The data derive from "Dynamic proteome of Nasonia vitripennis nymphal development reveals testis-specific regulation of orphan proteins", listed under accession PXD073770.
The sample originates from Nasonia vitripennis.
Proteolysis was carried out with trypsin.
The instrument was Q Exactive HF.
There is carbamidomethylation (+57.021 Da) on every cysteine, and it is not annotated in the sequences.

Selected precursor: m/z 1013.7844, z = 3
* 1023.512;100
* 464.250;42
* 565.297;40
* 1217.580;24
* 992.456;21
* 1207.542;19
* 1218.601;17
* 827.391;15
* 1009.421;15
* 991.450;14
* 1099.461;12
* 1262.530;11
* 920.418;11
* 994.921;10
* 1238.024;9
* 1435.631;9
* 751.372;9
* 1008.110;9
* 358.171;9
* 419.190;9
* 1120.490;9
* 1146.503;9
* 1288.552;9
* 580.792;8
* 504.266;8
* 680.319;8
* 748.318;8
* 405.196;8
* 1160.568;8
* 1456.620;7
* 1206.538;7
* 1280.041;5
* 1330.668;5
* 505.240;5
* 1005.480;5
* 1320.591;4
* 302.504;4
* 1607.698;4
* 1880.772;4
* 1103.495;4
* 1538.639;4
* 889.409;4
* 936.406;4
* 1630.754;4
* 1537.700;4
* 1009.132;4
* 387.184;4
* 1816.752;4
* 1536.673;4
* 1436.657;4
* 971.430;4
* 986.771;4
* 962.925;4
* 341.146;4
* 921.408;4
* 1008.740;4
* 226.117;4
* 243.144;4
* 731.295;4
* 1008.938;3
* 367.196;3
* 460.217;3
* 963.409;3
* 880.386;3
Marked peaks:
367.20  y3 +YGK
464.25  y4 +P
565.30  y5 +T
680.32  y6 +D
827.39  y7 +F
1023.51  y9 +PV
1160.57  y10 +H
580.79  y10(2+)
1217.58  y11 +G
1330.67  y12 +L
751.37  y14(2+) +GN
1630.75  y15 +E
889.41  y16(2+) +M[Oxidation]
1146.50  y20(2+)
243.14  b2 +KN
358.17  b3 +D
505.24  b4 +F
748.32  b6 +NE
936.41  b8 +ST
1099.46  b9 +Y
1262.53  b10 +Y
1008.94  b17(2+)
1238.02  b21(2+)
1288.55  b22(2+) +T
405.20  y7-18(2+)
226.12  b2-17
341.15  b3-17
731.30  b6-17
1280.04  b22-17(2+)
992.46  precursor-64(3+)
1008.11  precursor-17(3+)
419.19  int(TPYG)
Peptide: KNDFNESTYYM[Oxidation]EGNLGHPVFDTPYGK
Confidence: secure
Precursor mass error: -2.6 ppm | Matched intensity: 67% | Backbone bonds with an ion: 18 of 25 | Taxon: Nasonia vitripennis | Precursor neutral mass: 3038.331 Da